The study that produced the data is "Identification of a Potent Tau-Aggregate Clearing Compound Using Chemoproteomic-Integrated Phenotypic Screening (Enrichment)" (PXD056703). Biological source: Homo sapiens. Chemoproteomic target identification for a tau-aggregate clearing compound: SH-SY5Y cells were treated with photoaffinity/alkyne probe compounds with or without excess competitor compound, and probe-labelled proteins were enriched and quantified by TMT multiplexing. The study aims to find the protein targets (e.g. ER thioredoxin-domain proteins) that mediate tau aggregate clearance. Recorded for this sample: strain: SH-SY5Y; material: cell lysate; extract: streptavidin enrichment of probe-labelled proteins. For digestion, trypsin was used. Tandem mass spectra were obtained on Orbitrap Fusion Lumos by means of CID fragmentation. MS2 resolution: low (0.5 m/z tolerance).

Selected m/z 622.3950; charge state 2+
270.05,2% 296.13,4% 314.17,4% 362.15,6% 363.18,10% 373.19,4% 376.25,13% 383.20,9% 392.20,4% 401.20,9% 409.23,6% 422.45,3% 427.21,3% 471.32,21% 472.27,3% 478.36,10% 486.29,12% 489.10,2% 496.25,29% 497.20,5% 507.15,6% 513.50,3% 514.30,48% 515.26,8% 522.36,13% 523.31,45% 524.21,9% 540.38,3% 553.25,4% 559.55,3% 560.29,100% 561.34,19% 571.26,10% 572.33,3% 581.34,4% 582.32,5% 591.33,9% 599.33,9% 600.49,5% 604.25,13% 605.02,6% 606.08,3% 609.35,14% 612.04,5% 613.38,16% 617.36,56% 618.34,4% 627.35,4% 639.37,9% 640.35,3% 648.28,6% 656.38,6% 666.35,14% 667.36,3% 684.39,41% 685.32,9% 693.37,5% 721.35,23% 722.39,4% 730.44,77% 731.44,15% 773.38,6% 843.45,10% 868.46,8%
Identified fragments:
m/z 560.29: y3
m/z 730.44: y5
m/z 617.36: y4
m/z 514.30: b5
m/z 684.39: b7
m/z 496.25: b5-H2O
m/z 561.34: y3 13C
m/z 613.38: precursor-H2O 2+
m/z 731.44: y5 13C
m/z 666.35: b7-H2O
m/z 609.35: b6-H2O
m/z 522.36: y8 2+
m/z 376.25: y1
m/z 486.29: a5
m/z 843.45: y6
m/z 383.20: b4-H2O
m/z 401.20: b4
m/z 685.32: b7 13C
m/z 599.33: y4-H2O
m/z 515.26: b5 13C
m/z 868.46: b9
m/z 656.38: a7
m/z 497.20: b5-H2O 13C
m/z 618.34: y4 13C
m/z 627.35: b6
m/z 373.19: a4
m/z 667.36: b7-H2O 13C
m/z 270.05: b3-H2O
Peptide matches: {"LSSLIIGPSK(+229.16)": "99%"}
Modifications: a TMT 6/10/11-plex tag on K10
Formula: C54[13C]4H103N12[15N]O16
Precursor error: +0.3 ppm
Explained intensity: 68%
Bonds covered: 6 of 9
Species: Homo sapiens
Measured neutral mass: 1242.775 Da
Residues the ladder does not order: L1-S2, S3-L4, P8-S9